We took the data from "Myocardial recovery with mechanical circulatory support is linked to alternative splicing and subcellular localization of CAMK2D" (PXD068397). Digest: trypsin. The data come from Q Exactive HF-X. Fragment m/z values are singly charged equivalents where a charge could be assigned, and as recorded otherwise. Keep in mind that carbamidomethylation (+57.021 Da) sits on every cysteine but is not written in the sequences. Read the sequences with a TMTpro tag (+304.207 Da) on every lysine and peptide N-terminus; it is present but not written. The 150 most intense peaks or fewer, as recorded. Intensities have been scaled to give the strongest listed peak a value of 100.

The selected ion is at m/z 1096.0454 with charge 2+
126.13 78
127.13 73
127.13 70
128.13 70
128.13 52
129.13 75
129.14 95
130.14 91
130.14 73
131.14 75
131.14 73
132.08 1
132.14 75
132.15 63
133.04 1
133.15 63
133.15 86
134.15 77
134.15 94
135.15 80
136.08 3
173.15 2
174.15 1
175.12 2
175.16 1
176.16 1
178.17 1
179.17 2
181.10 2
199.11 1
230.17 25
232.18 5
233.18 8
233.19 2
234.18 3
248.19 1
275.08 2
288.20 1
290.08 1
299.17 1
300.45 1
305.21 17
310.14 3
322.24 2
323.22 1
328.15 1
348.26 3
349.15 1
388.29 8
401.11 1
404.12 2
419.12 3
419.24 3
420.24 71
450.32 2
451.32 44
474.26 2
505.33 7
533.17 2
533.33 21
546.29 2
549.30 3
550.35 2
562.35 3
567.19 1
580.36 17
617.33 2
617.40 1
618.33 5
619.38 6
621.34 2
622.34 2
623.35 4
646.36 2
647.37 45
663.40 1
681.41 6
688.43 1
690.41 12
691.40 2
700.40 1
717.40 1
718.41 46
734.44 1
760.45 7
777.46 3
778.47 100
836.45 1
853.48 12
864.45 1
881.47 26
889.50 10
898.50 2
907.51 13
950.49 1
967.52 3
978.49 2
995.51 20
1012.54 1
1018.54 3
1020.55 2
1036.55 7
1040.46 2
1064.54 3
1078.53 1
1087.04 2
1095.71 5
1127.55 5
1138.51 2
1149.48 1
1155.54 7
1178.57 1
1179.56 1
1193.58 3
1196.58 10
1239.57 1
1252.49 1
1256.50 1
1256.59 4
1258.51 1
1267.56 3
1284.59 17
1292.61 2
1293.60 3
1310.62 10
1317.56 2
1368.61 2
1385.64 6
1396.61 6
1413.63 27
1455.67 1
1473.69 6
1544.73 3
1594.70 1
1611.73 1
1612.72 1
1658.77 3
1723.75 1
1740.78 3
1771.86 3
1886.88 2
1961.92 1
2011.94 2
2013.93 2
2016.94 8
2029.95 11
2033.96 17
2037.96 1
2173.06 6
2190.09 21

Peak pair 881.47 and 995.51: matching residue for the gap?
Delta = 114.04; match: asparagine (N) (residue mass 114.04).

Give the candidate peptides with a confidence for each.
#1 DINAYNCEEPTEK (0.99)

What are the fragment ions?
- 126.13: tag reporter
- 127.13: tag reporter
- 127.13: tag reporter
- 128.13: tag reporter
- 128.13: tag reporter
- 129.13: tag reporter
- 129.14: tag reporter
- 130.14: tag reporter
- 130.14: tag reporter
- 131.14: tag reporter
- 131.14: tag reporter
- 132.14: tag reporter
- 132.15: tag reporter
- 133.04: Imm-C(cam)
- 133.15: tag reporter
- 133.15: tag reporter
- 134.15: tag reporter
- 134.15: tag reporter
- 135.15: tag reporter
- 136.08: Imm-Y
- 181.10: internal-PT-H2O
- 199.11: internal-PT
- 275.08: internal-NC
- 290.08: internal-CE
- 299.17: internal-INA
- 305.21: intact tag
- 310.14: internal-EPT-H2O
- 328.15: internal-EPT
- 349.15: internal-NAY
- 401.11: internal-CEE-H2O
- 404.12: internal-NCE
- 419.12: internal-CEE
- 420.24: b1
- 451.32: y1
- 505.33: a2
- 533.17: internal-NCEE
- 533.33: b2
- 562.35: y2-H2O
- 567.19: internal-YNCE
- 580.36: y2
- 619.38: a3
- 647.37: b3
- 663.40: y3-H2O
- 681.41: y3
- 690.41: a4
- 700.40: b4-H2O
- 718.41: b4
- 760.45: y4-H2O
- 778.47: y4
- 853.48: a5
- 864.45: b5-NH3
- 881.47: b5
- 889.50: y5-H2O
- 907.51: y5
- 967.52: a6
- 978.49: b6-NH3
- 995.51: b6
- 1018.54: y6-H2O
- 1036.55: y6
- 1087.04: prec-H2O^2+
- 1127.55: a7
- 1138.51: b7-NH3
- 1155.54: b7
- 1178.57: y7-H2O
- 1179.56: y7-NH3
- 1196.58: y7
- 1256.59: a8
- 1267.56: b8-NH3
- 1284.59: b8
- 1292.61: y8-H2O
- 1293.60: y8-NH3
- 1310.62: y8
- 1385.64: a9
- 1396.61: b9-NH3
- 1413.63: b9
- 1455.67: y9-H2O
- 1473.69: y9
- 1544.73: y10
- 1594.70: b11-NH3
- 1611.73: b11
- 1658.77: y11
- 1723.75: b12-NH3
- 1740.78: b12
- 1771.86: y12

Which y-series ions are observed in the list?
y1, y2, y3, y4, y5, y6, y7, y8, y9, y10, y11 and y12.

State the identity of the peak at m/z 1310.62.
m/z 1310.62 is assigned as y8, that is, the last 8 residues (NCEEPTEK), charge 1+.

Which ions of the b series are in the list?
b1, b2, b3, b4, b5, b6, b7, b8, b9, b11 and b12.